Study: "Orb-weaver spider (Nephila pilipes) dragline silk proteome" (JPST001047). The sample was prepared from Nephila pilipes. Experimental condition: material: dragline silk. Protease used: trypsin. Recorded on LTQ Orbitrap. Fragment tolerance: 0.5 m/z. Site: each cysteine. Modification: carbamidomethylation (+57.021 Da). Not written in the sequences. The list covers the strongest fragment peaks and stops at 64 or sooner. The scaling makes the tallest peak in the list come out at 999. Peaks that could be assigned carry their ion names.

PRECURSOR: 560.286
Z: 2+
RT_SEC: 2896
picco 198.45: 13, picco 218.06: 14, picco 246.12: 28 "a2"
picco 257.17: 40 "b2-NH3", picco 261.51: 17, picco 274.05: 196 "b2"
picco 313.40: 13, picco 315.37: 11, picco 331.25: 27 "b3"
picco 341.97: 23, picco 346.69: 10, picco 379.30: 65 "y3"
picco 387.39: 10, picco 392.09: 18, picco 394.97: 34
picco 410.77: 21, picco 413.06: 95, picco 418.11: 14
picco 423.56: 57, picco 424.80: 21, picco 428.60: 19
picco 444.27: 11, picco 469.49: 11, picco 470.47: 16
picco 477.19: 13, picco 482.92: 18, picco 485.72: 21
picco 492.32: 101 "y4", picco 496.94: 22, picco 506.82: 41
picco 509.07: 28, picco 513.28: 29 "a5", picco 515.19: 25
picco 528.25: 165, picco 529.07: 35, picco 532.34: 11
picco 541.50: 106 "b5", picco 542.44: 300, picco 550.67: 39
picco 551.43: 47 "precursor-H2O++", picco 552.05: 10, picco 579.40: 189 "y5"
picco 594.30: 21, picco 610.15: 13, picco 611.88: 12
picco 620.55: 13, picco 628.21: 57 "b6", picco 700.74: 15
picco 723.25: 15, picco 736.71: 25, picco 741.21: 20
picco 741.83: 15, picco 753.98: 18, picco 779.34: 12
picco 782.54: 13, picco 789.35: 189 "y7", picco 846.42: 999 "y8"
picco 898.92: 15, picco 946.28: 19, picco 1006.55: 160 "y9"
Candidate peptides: {"LCGPLSIM[Oxidation]GR": 0.99}
Modifications: oxidation on M8
Elemental formula: C46H82N14O14S2
Intensity explained: 62%
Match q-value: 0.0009
Taxon: Nephila pilipes
Observed mass: 1118.557 Da